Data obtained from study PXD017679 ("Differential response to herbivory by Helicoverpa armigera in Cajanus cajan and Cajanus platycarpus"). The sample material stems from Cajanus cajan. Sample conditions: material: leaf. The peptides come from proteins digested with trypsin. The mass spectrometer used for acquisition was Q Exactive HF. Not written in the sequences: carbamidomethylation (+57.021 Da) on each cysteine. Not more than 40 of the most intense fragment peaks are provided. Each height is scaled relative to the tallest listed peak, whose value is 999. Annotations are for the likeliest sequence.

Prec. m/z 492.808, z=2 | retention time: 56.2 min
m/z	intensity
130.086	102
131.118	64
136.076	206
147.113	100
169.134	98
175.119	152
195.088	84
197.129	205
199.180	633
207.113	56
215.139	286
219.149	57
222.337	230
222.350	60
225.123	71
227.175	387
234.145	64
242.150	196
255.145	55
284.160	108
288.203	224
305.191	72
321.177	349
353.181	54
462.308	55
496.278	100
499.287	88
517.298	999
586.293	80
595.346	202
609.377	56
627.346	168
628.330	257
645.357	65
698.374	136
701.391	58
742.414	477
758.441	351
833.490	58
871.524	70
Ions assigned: y1-NH3 130.086 | y1 147.113 | internal PV-CO 169.134 | internal PV 197.129 | a2 199.180 | b2 227.175 | y2 234.145 | internal LQ 242.150 | internal PVS 284.160 | y3 321.177 | y5-H2O 499.287 | y5 517.298 | y6-H2O 627.346 | y6-NH3 628.330 | y6 645.357 | y7 758.441 | y8 871.524
Potential peptides:
1. LLLQPVSSK [0.99]
Modified residues: none
Bond coverage: 7 of 8
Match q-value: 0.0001
Observed mass: 983.601 Da
Residues the ladder does not order: P5-V6